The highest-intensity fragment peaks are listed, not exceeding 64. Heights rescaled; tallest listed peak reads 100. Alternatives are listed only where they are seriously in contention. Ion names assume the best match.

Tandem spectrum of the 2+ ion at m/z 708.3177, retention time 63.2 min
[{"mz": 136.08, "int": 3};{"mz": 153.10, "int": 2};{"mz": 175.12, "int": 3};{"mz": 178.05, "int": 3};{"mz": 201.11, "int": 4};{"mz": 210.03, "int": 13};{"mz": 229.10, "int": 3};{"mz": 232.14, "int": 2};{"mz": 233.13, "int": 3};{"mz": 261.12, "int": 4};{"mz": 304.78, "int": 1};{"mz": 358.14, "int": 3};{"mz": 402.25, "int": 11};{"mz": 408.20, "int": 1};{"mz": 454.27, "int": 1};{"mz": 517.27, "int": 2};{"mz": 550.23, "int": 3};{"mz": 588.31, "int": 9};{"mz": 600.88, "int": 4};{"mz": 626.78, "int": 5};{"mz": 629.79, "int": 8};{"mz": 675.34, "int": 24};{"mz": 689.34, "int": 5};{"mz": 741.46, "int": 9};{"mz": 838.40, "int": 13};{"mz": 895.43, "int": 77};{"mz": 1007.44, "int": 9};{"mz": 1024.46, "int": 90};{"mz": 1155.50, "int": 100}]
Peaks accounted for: 136.08 immonium Y, 175.12 y1, 201.11 PM-CO internal, 229.10 PM internal, 232.14 y2, 233.13 a2, 261.12 b2, 358.14 PME internal, 402.25 y4, 517.27 y5, 588.31 y6, 626.78 y12²⁺, 675.34 y7, 838.40 y8, 895.43 y9, 1007.44 y10-NH3, 1024.46 y10, 1155.50 y11
Best match: YPMEGYSADVAGR
Reliability: almost certain
Close rivals: nothing close
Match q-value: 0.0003; From protein: Squalene monooxygenase (CHLRE_17g734644v5, A0A2K3CR99); Taxon: Chlamydomonas reinhardtii; Order not shown by the fragments: V10-A11

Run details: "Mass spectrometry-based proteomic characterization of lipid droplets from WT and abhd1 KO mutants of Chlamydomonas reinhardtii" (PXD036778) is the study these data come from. Sample from Chlamydomonas reinhardtii. Lipid droplets isolated by sucrose gradient flotation from French-press lysed N-starved cells, detergent and salt washed, trypsin digested, nanoLC-MS/MS on Q Exactive HF, label-free. Sample conditions: material: isolated lipid droplets; treatment: nitrogen starvation; genotype: abhd1-2 knockout. Digest: trypsin. Note that the instrument was Q Exactive HF.